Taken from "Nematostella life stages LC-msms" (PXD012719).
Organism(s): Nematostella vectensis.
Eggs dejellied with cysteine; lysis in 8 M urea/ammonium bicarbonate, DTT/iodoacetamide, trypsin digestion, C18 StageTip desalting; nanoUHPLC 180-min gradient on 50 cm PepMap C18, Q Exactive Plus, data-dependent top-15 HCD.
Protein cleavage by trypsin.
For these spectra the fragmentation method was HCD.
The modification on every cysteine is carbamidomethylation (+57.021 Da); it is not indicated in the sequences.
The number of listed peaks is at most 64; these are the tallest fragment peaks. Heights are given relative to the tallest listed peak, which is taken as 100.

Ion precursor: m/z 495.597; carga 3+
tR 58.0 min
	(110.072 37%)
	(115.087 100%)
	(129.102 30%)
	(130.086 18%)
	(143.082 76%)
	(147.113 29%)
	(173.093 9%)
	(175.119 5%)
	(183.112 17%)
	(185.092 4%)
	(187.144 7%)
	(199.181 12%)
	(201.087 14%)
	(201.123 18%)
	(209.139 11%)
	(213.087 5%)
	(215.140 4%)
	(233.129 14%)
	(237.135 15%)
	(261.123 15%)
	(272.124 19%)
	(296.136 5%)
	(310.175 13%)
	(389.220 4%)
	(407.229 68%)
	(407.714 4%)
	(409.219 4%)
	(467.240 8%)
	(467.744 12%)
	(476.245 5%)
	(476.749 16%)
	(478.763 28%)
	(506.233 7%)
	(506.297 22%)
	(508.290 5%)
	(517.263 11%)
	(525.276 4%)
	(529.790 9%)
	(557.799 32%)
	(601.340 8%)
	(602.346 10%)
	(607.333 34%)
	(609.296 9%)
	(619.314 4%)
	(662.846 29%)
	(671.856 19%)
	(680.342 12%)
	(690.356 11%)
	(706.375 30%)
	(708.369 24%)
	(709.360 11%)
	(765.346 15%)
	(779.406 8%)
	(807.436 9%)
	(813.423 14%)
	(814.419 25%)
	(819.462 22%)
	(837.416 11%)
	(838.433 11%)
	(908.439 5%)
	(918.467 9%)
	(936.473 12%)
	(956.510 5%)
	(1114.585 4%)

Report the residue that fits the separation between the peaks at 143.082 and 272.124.
The spacing of 129.042 matches glutamate (E), whose residue mass is 129.043.

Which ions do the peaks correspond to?
147.113  y1 +K
310.175  y2 +Y
407.229  y3 +P
506.297  y4 +V
706.375  y6 +AE
819.462  y7 +L
956.510  y8 +H
478.763  y8²⁺
1114.585  y10 +GT
557.799  y10²⁺
607.333  y11²⁺ +V
671.856  y12²⁺ +E
143.082  b2 +AA
272.124  b3 +E
779.406  b8
129.102  y1-H2O
130.086  y1-NH3
389.220  y3-H2O
662.846  y12-H2O²⁺
115.087  a2
173.093  int AE-CO
201.087  int AE
233.129  int PY-CO
261.123  int PY
296.136  int GTH
409.219  int GTHL
110.072  imm H

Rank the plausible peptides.
- AAEVGTHLAEVPYK 0.99

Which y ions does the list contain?
y1, y2, y3, y4, y6, y7, y8, y10, y11 and y12.

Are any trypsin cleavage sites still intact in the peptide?
Zero missed sites.